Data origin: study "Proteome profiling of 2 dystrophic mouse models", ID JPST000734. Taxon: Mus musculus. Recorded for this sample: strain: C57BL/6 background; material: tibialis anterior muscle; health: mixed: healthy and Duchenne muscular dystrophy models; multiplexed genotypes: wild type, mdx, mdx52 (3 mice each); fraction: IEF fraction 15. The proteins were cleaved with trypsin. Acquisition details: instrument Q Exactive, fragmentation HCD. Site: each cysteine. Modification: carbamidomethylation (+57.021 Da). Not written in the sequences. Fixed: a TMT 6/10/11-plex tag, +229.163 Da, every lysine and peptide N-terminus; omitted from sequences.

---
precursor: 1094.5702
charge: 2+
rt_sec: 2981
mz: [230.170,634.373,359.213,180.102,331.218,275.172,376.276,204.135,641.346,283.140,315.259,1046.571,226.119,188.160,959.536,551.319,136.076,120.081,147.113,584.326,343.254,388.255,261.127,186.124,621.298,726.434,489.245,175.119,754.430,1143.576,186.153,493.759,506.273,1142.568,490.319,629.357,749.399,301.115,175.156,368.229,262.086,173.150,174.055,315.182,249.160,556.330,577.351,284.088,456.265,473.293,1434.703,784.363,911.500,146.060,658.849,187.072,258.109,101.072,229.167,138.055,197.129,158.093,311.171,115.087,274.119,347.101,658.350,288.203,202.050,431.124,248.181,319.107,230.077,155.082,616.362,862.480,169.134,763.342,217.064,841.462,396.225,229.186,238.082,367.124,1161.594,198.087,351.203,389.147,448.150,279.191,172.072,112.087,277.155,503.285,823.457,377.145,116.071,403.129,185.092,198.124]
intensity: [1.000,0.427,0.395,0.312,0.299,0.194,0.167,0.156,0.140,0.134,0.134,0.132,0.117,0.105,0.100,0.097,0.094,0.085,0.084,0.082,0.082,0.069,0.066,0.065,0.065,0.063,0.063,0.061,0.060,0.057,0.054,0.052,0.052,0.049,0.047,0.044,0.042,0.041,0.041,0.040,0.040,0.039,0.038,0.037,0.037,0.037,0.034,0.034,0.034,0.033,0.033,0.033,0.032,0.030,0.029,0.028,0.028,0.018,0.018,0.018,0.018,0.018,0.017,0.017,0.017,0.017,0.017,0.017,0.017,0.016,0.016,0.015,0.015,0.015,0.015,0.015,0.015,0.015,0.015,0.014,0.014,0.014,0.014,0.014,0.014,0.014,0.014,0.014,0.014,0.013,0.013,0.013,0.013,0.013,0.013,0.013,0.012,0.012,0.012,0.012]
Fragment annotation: 101.072 (imm(Q)); 230.170 (tag ion); 283.140 (int. PQG); 331.218 (a1); 359.213 (b1); 376.276 (y1); 389.147 (int. SWD); 396.225 (int. PQGI); 456.265 (b2); 473.293 (y2-NH3); 490.319 (y2); 556.330 (a3); 577.351 (y3); 584.326 (b3); 616.362 (y4-H2O); 634.373 (y4); 641.346 (b4); 726.434 (a5); 749.399 (y5); 754.430 (b5); 823.457 (b6-H2O); 841.462 (b6); 862.480 (y6); 959.536 (y7); 1046.571 (y8); 1142.568 (b8); 1143.576 (y9-H2O); 1161.594 (y9); 1434.703 (y11)
Sequences that fit:
1) EPQGISWDSPLDGSNK: 99%
Modified residues: only the fixed ones; Molecular formula: C90[13C]8H152N22[15N]2O32; Theoretical neutral mass: 2187.1214 Da; Mass error: +2.1 ppm; Explained intensity: 53%; Cleavages seen: 15 of 15; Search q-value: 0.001; Protein: Protein kinase C theta type (Prkcq, Q02111); Protein positions: 340-355; Protein's organism: Mus musculus